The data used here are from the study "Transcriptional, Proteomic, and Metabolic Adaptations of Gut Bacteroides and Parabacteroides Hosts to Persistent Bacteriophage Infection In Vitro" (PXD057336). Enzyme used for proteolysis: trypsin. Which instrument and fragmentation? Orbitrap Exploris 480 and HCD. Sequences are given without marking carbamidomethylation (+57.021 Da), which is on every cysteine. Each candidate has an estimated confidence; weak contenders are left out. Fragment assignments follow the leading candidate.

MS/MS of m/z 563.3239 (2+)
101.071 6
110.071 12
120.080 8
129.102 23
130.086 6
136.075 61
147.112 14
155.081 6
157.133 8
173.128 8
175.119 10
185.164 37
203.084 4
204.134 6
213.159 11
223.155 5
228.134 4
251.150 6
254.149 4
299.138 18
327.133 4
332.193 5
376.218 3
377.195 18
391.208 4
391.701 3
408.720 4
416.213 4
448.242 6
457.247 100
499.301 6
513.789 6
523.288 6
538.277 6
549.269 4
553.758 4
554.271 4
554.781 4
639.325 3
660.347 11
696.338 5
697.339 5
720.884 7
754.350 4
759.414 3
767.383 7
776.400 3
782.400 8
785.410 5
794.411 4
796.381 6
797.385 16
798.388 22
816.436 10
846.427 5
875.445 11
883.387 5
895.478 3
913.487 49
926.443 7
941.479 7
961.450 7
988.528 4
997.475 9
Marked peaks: 101.071 [imm. Q], 110.071 [imm. H], 120.080 [imm. F], 129.102 [y(1)-H2O], 130.086 [y(1)-NH3], 147.112 [y(1)], 155.081 [internal-PG], 185.164 [a(2)], 213.159 [b(2)], 254.149 [internal-PGV], 376.218 [y(3)], 391.208 [internal-PGVH], 408.720 [y(7)²⁺], 448.242 [y(8)-H2O²⁺], 457.247 [y(8)²⁺], 513.789 [y(9)²⁺], 523.288 [y(4)], 538.277 [internal-PGVHF], 639.325 [internal-PGVHFT], 660.347 [y(5)], 759.414 [y(6)], 816.436 [y(7)], 895.478 [y(8)-H2O], 913.487 [y(8)]
Sequences that fit:
  VLPGVHFTQK [near certain, 99%]
Modifications: none; Explained intensity: 51%; Bonds covered: 8 of 9; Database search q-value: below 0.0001